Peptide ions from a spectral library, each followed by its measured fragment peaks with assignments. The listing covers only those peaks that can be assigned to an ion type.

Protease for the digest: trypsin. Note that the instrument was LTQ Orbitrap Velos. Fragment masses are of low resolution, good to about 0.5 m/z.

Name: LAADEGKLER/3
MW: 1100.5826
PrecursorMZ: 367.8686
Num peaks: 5
185.09 53 b2
301.88 69 y5^2+
423.78 33 y7^2+
459.42 999 y8^2+
494.88 551 y9^2+
Estimated probability: 0.99